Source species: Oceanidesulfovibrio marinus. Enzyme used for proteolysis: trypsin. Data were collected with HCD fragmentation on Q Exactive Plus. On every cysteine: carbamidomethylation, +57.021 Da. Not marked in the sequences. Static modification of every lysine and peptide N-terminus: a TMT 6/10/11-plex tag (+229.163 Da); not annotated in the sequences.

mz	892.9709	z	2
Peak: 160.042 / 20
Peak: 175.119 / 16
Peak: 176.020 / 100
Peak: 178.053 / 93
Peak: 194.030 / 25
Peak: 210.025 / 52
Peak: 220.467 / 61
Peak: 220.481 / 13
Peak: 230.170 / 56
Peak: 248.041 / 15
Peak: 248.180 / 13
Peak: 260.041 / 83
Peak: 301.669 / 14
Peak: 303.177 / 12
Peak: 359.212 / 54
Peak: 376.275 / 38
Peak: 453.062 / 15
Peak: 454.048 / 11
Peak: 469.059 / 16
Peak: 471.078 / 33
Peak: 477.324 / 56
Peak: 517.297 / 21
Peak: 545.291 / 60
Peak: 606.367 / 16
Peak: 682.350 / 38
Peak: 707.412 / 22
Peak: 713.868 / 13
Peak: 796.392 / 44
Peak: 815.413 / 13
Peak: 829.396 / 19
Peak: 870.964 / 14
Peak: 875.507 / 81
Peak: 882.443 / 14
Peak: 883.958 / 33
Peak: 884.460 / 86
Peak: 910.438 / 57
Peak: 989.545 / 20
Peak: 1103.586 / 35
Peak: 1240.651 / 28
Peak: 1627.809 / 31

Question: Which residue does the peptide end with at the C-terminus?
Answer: The residue is lysine (K).

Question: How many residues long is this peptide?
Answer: The peptide is 11 residues long.

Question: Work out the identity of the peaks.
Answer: 376.275 y1, 477.324 y2, 606.367 y3, 707.412 y4, 875.507 y6, 989.545 y7, 1103.586 y8, 1240.651 y9, 713.868 y10++, 359.212 b1, 545.291 b2, 682.350 b3, 796.392 b4, 910.438 b5, 517.297 a2, 882.443 a5, 883.958 parent-H2O++, 884.460 parent-NH3++, 230.170 whole tag

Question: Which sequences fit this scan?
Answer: EWHNNPATETK (confidence 99%)

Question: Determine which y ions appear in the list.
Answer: y1, y2, y3, y4, y6, y7, y8, y9 and y10.

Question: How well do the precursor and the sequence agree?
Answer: m/z calculated: 892.9702. Resulting error: +0.8 ppm.

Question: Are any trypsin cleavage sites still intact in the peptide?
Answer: There are none.

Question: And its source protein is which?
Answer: Formate dehydrogenase (DQK91_10885, A0A6P1ZG33), residues 24 to 34.